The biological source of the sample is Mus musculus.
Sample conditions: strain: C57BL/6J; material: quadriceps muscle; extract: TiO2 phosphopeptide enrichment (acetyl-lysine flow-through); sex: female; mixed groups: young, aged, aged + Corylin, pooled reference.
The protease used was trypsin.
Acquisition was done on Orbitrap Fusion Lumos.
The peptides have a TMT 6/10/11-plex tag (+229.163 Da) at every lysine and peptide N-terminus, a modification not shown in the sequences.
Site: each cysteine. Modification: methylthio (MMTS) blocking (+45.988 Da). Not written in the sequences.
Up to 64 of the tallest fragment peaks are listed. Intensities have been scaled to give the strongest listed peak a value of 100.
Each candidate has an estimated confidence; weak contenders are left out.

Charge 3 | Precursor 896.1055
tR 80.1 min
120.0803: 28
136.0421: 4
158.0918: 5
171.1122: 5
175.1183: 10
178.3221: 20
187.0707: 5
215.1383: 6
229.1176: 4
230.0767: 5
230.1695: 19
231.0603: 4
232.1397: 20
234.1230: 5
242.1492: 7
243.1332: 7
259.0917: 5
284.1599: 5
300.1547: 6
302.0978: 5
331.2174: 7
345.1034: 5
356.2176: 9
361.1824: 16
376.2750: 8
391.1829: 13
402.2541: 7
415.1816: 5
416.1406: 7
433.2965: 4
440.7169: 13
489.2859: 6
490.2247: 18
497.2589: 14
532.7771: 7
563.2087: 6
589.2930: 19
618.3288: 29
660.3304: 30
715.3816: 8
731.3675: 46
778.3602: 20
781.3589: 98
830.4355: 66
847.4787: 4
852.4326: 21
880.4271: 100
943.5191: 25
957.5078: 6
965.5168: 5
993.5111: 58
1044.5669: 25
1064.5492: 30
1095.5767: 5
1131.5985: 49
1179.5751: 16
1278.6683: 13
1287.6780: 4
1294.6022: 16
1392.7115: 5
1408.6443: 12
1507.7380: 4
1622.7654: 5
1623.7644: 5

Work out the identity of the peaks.
F immonium 120.08
y1-NH3 158.09
internal-VA 171.11
y1 175.12
internal-AD 187.07
internal-TI 215.14
internal-VE 229.12
internal-DN 230.08
tag ion 230.17
internal-DD 231.06
y2 232.14
internal-VAA 242.15
internal-EE 259.09
internal-LAD 300.15
internal-ADD 302.10
b1 331.22
internal-DDN 345.10
y3 361.18
b2 402.25
internal-LADD 415.18
internal-ADDN 416.14
b3 489.29
y4 490.22
y5 589.29
b4 618.33
y6 660.33
y7 731.37
b5 781.36
y8 830.44
a6 852.43
b6 880.43
y9 943.52
a7 965.52
b7 993.51
y10 1044.57
b8 1064.55
y11 1131.60
b9 1179.58
y12 1278.67
b10 1294.60
y13 1392.71
b11 1408.64
y14 1507.74
y15 1622.77
y15 isotope 1623.76

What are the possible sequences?
TASEM(+31.99)VLADDNFSTIVAAVEEGR
ID confidence: 90%